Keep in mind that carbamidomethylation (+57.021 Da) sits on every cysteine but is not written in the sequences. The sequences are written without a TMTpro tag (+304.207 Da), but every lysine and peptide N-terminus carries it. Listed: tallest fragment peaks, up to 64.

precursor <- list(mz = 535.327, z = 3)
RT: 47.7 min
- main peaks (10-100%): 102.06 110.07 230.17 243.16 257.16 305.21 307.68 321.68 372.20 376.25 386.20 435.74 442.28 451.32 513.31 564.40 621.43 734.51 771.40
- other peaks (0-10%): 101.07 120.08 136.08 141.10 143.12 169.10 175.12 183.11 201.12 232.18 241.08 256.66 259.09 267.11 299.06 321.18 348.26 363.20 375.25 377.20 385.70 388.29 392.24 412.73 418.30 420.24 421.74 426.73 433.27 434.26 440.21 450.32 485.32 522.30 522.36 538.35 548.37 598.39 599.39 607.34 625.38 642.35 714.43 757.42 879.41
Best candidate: AHEEVLGLK, probability 99%
Chemical formula: C60[13C]14H124N14[15N]4O20 | Monoisotopic mass: 1602.9590 Da | Explained intensity: 71% | Bonds covered: 8 of 8 | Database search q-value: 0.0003 | Measured neutral mass: 1602.959 Da | Order taken from the database: none
Identified fragments: {"451.32": "y1 +K", "564.40": "y2 +L", "621.43": "y3 +G", "734.51": "y4 +L", "376.25": "b1 +A", "513.31": "b2 +H", "257.16": "b2^2", "642.35": "b3 +E", "321.68": "b3^2", "771.40": "b4 +E", "386.20": "b4^2", "435.74": "b5^2 +V", "377.20": "b4-18^2", "426.73": "b5-18^2", "348.26": "a1", "485.32": "a2", "241.08": "EE-18 internal", "259.09": "EE internal", "267.11": "HE internal", "102.06": "immonium E", "110.07": "immonium H", "305.21": "whole tag"}

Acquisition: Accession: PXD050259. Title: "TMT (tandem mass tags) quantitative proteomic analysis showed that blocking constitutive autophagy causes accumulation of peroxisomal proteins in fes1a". Sample from Arabidopsis thaliana. The study asks how autophagy contributes to acquired thermotolerance in Arabidopsis lacking the HSP70 co-chaperone FES1a. atg7 and atg7 fes1a seedlings were heat-acclimated, exposed to lethal heat stress and allowed to recover for 24 h, with unstressed seedlings as controls, in three biological replicates. Proteomes were compared by TMT quantitative proteomics. Protease used: trypsin. Recorded with HCD fragmentation (instrument: Q Exactive HF).